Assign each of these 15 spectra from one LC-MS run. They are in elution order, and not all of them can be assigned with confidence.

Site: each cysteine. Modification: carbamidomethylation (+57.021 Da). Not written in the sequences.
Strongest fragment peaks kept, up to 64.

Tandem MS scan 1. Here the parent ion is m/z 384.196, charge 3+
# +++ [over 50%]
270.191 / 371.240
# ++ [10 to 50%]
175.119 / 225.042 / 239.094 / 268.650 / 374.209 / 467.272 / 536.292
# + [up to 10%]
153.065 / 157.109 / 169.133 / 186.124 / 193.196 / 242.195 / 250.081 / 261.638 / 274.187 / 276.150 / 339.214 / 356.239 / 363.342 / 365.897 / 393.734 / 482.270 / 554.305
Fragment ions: 175.119 = y1 +R | 274.187 = y2 +V | 371.240 = y3 +P | 186.124 = y3++ | 270.191 = b2 +RI | 157.109 = y1-H2O | 482.270 = y4-NH3 | 339.214 = b3-H3PO4 | 467.272 = b4-H3PO4 | 554.305 = b5-H3PO4 | 242.195 = a2
What it could be:
1) RIS(ph)QSQPVR | 85%
2) RISQS(ph)QPVR | 15%
Molecular formula: C44H80N17O17P
Calculated mass: 1149.5656 Da

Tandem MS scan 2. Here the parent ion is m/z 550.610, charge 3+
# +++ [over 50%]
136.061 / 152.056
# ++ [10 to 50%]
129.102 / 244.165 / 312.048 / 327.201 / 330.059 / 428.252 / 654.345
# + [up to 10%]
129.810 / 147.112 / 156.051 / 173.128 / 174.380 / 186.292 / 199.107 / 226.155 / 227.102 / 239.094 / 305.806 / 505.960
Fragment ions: 147.112 = y1 +K | 244.165 = y2 +P | 428.252 = b4 | 654.345 = b6 +PE | 129.102 = y1-H2O | 226.155 = y2-H2O | 327.201 = y3-H3PO4
What it could be:
1) KVEAPETNIDKT(ph)PK | 85%
2) KVEAPET(ph)NIDKTPK | 5%
Molecular formula: C68H117N18O27P
Calculated mass: 1648.8073 Da

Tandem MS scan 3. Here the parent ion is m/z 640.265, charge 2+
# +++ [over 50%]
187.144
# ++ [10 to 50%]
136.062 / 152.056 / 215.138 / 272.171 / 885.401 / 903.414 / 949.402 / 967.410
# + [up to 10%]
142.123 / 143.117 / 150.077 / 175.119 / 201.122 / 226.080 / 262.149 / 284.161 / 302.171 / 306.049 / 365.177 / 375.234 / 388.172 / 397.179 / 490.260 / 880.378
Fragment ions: 175.119 = y1 +R | 262.149 = y2 +S | 375.234 = y3 +L | 490.260 = y4 +D | 215.138 = b2 +TL | 302.171 = b3 +S | 397.179 = y7-H3PO4++ | 880.378 = y8-H3PO4 | 967.410 = y9-H3PO4 | 284.161 = b3-H2O | 187.144 = a2 | 201.122 = int(LS)
What it could be:
1) TLSSS(ph)SM(ox)DLSR | 45%
2) TLSSSS(ph)M(ox)DLSR | 40%
3) TLSS(ph)SSM(ox)DLSR | 10%

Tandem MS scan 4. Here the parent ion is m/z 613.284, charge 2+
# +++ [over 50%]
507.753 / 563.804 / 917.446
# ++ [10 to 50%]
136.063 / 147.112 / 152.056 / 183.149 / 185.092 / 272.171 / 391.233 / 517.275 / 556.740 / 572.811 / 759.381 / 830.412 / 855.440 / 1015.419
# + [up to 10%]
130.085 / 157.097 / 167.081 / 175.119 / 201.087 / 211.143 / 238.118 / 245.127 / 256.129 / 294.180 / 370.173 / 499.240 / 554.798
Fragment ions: 147.112 = y1 +K | 294.180 = y2 +F | 391.233 = y3 +P | 1015.419 = y9 | 556.740 = y10++ +P | 211.143 = b2 +LP | 130.085 = y1-NH3 | 517.275 = y5-H3PO4 | 759.381 = y7-H3PO4 | 830.412 = y8-H3PO4 | 917.446 = y9-H3PO4 | 507.753 = y10-H3PO4++ | 183.149 = a2 | 157.097 = int(PS-CO) | 167.081 = int(PS-H2O) | 185.092 = int(PS) | 238.118 = int(PSA-H2O) | 245.127 = int(PF) | 256.129 = int(PSA) | 370.173 = int(PSAN)
What it could be:
1) LPSANQGS(ph)PFK | 99%
Molecular formula: C51H81N14O19P
Calculated mass: 1224.5540 Da

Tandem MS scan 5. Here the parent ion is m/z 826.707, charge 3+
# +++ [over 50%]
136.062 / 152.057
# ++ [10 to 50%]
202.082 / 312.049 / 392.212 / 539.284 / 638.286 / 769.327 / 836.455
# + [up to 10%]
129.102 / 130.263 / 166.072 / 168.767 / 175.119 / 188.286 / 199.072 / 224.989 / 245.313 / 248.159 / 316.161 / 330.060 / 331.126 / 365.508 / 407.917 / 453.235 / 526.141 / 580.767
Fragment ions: 248.159 = y2 +TK | 392.212 = y4 +GS | 539.284 = y5 +F | 836.455 = y8 +PSL | 202.082 = b2 +NS | 331.126 = b3 +E | 129.102 = y1-H2O | 453.235 = y9-H3PO4++
What it could be:
1) NSESESNKVAAETQS(ph)PSLFGSTK | 70%
2) NSESESNKVAAET(ph)QSPSLFGSTK | 10%
3) NSES(ph)ESNKVAAETQSPSLFGSTK | 5%
4) NSESES(ph)NKVAAETQSPSLFGSTK | 5%

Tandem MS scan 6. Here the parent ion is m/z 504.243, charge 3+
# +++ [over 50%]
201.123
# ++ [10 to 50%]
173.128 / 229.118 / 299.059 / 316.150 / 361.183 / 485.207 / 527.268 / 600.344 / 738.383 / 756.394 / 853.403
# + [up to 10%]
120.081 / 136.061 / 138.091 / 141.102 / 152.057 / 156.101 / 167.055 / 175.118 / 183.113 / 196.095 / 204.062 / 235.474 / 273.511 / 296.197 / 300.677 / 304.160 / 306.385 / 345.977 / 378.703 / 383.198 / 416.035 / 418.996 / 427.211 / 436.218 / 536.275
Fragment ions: 175.118 = y1 +R | 304.160 = y2 +E | 600.344 = y5 +PAK | 300.677 = y5++ | 485.207 = y8++ +DSS(ph) | 229.118 = b2 +DL | 756.394 = y7-H3PO4 | 378.703 = y7-H3PO4++ | 436.218 = y8-H3PO4++ | 536.275 = y10-H3PO4++ | 201.123 = a2 | 316.150 = int(SLD)
What it could be:
1) DLISLDSS(ph)PAKER | 80%
2) DLISLDS(ph)SPAKER | 20%

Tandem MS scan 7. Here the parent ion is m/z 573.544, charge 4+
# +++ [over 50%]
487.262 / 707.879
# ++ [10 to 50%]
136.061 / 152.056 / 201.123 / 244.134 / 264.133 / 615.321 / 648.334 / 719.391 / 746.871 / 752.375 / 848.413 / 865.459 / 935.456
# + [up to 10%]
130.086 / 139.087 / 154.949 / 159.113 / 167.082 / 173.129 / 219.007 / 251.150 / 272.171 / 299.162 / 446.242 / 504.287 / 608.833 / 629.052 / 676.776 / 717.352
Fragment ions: 487.262 = y5 | 244.134 = y5++ | 615.321 = y6 +Q | 752.375 = y7 +H | 865.459 = y8 +I | 608.833 = y11++ +THL | 707.879 = y13++ +PT | 299.162 = y6-H2O++ | 173.129 = int(LS-CO) | 201.123 = int(LS) | 251.150 = int(HL)
What it could be:
1) TTS(ph)PPLSIPTTHLIHQPAGSR | 55%
2) TT(ph)SPPLSIPTTHLIHQPAGSR | 10%
3) TTSPPLS(ph)IPTTHLIHQPAGSR | 10%
4) T(ph)TSPPLSIPTTHLIHQPAGSR | 10%

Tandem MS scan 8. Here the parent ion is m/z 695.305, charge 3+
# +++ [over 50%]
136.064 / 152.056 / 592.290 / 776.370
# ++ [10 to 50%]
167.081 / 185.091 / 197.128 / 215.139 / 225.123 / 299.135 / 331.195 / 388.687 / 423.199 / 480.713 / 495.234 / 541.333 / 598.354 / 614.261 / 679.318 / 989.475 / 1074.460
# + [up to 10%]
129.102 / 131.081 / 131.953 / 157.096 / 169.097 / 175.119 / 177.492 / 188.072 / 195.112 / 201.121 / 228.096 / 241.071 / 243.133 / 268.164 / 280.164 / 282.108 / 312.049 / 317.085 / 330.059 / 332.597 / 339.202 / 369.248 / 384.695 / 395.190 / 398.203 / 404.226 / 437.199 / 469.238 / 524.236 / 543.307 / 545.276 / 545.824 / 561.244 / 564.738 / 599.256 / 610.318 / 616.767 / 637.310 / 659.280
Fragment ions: 175.119 = y1 +R | 404.226 = y3 +QT | 592.290 = y5 +GM | 679.318 = y6 +S | 776.370 = y7 +P | 388.687 = y7++ | 243.133 = b2 +EL | 423.199 = y8-H3PO4++ | 480.713 = y9-H3PO4++ | 1074.460 = y10-H3PO4 | 616.767 = y12-H3PO4++ | 225.123 = b2-H2O | 437.199 = b4-H2O | 524.236 = b5-H2O | 215.139 = a2 | 157.096 = int(PS-CO) | 167.081 = int(PS-H2O) | 185.091 = int(PS) | 201.121 = int(SL)
What it could be:
1) ELDPSLVSANDS(ph)PSGMQTR | 99%
Molecular formula: C81H135N24O36PS
Calculated mass: 2082.8929 Da

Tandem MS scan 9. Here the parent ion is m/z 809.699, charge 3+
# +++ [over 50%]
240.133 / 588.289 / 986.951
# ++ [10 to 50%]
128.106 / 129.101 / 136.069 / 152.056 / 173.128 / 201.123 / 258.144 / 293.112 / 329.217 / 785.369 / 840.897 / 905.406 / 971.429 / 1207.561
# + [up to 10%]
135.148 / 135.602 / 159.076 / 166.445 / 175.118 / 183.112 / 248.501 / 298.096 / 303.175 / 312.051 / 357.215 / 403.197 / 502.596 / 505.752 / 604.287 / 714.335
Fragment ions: 175.118 = y1 +R | 303.175 = y2 +Q | 588.289 = y5 +PGM | 201.123 = b2 +VT | 258.144 = b3 +G | 357.215 = b4 +V | 714.335 = y7-H3PO4 | 785.369 = y8-H3PO4 | 971.429 = y10-H3PO4 | 1207.561 = y12-H3PO4 | 604.287 = y12-H3PO4++ | 840.897 = y16-H3PO4++ | 986.951 = y18-H3PO4++ | 183.112 = b2-H2O | 240.133 = b3-H2O | 173.128 = a2 | 329.217 = a4 | 159.076 = int(TG) | 293.112 = int(YE) | 298.096 = int(CH)
What it could be:
1) VTGVYELSLCHVADAGS(ph)PGMQR | 99%
Molecular formula: C99H160N29O36PS2
Calculated mass: 2426.0760 Da

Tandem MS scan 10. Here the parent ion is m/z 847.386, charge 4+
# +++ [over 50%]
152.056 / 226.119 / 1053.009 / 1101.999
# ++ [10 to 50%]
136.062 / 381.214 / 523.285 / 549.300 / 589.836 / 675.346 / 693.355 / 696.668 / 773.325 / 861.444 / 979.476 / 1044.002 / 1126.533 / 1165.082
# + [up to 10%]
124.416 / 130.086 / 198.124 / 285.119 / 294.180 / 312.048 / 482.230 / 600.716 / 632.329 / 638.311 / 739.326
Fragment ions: 294.180 = y2 +FK | 381.214 = y3 +S | 523.285 = y5 +AA | 638.311 = y6 +D | 1126.533 = y10 | 739.326 = y13++ +PSS(ph) | 1101.999 = y19++ | 130.086 = y1-NH3 | 1053.009 = y19-H3PO4++ | 693.355 = b7-H3PO4 | 773.325 = b7-H2O | 861.444 = b9-H3PO4 | 198.124 = int(PQ-CO) | 226.119 = int(PQ) | 549.300 = int(PPVSPA)
What it could be:
1) TQT(ph)PPVSPAPQPTEERLPSS(ph)PVYEDAASFK | 40%
2) TQTPPVS(ph)PAPQPTEERLPSS(ph)PVYEDAASFK | 20%
3) T(ph)QTPPVSPAPQPTEERLPSS(ph)PVYEDAASFK | 15%
4) TQT(ph)PPVSPAPQPTEERLPS(ph)SPVYEDAASFK | 5%

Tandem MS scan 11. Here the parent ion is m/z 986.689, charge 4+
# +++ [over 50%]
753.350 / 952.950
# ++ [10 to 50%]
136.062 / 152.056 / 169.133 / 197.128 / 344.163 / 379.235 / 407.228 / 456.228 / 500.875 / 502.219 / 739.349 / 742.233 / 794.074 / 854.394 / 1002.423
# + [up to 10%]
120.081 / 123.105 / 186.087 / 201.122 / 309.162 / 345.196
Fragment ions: 753.350 = y6 | 854.394 = y7 +T | 407.228 = b4 | 739.349 = b7 +M(ox)QG | 952.950 = y18-H3PO4++ | 379.235 = a4 | 169.133 = int(VP-CO) | 186.087 = int(QG) | 197.128 = int(VP) | 201.122 = int(SI) | 344.163 = int(PVM(ox)) | 120.081 = imm. F
What it could be:
1) (pyro)-QVPVM(ox)QGTGMQGASIQGGSQPGGFS(ph)PGQNQVTPQDHEK | 55%

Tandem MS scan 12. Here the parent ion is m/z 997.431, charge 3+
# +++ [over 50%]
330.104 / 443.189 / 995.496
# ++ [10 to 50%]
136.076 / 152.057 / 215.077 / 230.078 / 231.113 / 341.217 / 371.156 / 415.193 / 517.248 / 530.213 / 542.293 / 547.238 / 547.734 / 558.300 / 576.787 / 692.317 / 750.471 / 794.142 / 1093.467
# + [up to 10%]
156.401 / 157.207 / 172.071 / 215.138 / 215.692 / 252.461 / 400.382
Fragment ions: 558.300 = y6 | 1093.467 = y11 | 547.238 = y11++ | 215.138 = b2 +TI | 995.496 = y11-H3PO4 | 371.156 = int(PTGD) | 136.076 = imm. Y
What it could be:
1) TISIDENMEPSPTGDFYPSPSS(ph)PAAGSR | 30%
2) TISIDENMEPSPTGDFYPS(ph)PSSPAAGSR | 20%
3) TISIDENMEPSPTGDFYPSPS(ph)SPAAGSR | 10%

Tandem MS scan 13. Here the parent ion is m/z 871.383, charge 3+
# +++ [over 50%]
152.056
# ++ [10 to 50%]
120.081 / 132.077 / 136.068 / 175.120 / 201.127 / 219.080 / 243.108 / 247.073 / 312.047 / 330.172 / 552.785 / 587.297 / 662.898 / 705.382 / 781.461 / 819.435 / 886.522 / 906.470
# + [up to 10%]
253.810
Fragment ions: 175.120 = y1 +R | 705.382 = y7 | 819.435 = y8 +N | 906.470 = y9 +S | 552.785 = y11++ +PT | 247.073 = b2 +DM | 587.297 = y12-H3PO4++ | 219.080 = a2 | 120.081 = imm. F
What it could be:
1) DMNQPSSSFFSIS(ph)PTSNSSATIAR | 70%
2) DMNQPSSSFFS(ph)ISPTSNSSATIAR | 5%
3) DMNQPS(ph)SSFFSISPTSNSSATIAR | 5%

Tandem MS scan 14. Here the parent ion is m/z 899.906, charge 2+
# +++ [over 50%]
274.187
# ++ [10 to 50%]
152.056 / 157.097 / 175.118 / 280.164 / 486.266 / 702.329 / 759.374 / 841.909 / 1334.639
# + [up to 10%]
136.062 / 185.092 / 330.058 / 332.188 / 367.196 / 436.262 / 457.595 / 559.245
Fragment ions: 175.118 = y1 +R | 274.187 = y2 +V | 486.266 = y4 +PD | 759.374 = y6 +SW | 1334.639 = y11 | 185.092 = b2 +SP | 702.329 = y12-H3PO4++ | 280.164 = b3-H2O | 367.196 = b4-H3PO4 | 157.097 = a2
What it could be:
1) SPLS(ph)PTETFSWPDVR | 90%
2) S(ph)PLSPTETFSWPDVR | 10%
Molecular formula: C78H116N19O28P
Calculated mass: 1797.7975 Da

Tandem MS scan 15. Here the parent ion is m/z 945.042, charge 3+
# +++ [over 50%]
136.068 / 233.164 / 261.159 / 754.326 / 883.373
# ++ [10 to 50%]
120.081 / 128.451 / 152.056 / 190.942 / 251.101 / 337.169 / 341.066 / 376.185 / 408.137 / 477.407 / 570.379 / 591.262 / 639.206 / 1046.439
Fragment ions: 591.262 = y5 | 754.326 = y6 +Y | 883.373 = y7 +E | 1046.439 = y8 +Y | 261.159 = b2 +IF | 233.164 = a2 | 376.185 = int(FLD) | 120.081 = imm. F
What it could be:
1) IFLDLDTDDDLNS(ph)DDYEYEDEAK | 45%
2) IFLDLDT(ph)DDDLNSDDYEYEDEAK | 15%

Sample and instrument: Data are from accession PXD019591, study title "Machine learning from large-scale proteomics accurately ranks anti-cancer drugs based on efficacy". The analysed material came from Homo sapiens. Experimental condition: material: cancer cell line. Protease: trypsin. MS instrument: Q Exactive Plus.